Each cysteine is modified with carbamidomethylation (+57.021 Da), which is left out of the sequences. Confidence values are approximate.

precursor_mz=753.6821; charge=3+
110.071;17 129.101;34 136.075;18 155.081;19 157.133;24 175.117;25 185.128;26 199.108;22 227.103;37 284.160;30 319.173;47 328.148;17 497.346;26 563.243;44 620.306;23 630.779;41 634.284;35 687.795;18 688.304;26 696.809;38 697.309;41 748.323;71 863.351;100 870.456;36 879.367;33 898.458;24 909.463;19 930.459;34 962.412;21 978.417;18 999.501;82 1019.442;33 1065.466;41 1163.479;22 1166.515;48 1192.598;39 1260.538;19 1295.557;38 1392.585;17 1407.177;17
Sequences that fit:
#1 KAALLEEDEPGSGVDNAEDSGR, very strong
Mods: none; Molecular formula: C91H147N27O40; Monoisotopic mass: 2258.0299 Da; Precursor mass error: -2.4 ppm; Matched intensity: 54%; Backbone bonds with an ion: 11 of 21; Protein match: GCF C-terminal domain-containing protein (TGME49_300330, S8G1K1); Location: 16-37; Order not shown by the fragments: K1-L5, E6-D8, P10-S12, E18-D19, S20-G21
Fragment ions:
110.071;17[?] 129.101;34[?] 136.075;18[?] 155.081;19[int PG] 157.133;24[int AL-CO] 175.117;25[y1] 185.128;26[int AL] 199.108;22[int EP-CO] 227.103;37[int EP] 284.160;30[?] 319.173;47[y3] 328.148;17[?] 497.346;26[b5] 563.243;44[y5] 620.306;23[?] 630.779;41[y13^2] 634.284;35[y6] 687.795;18[?] 688.304;26[?] 696.809;38[?] 697.309;41[?] 748.323;71[y7] 863.351;100[y8] 870.456;36[b8] 879.367;33[?] 898.458;24[?] 909.463;19[?] 930.459;34[?] 962.412;21[y9] 978.417;18[?] 999.501;82[b9] 1019.442;33[y10] 1065.466;41[?] 1163.479;22[?] 1166.515;48[?] 1192.598;39[?] 1260.538;19[y13] 1295.557;38[?] 1392.585;17[?] 1407.177;17[?]

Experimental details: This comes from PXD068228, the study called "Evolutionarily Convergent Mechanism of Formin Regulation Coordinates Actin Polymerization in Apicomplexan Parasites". Taxonomy: Toxoplasma gondii ME49. Recorded for this sample: strain: ME49; extract: in-gel tryptic digest. Digestion of the proteins employed trypsin. The measurements were made on Orbitrap Eclipse.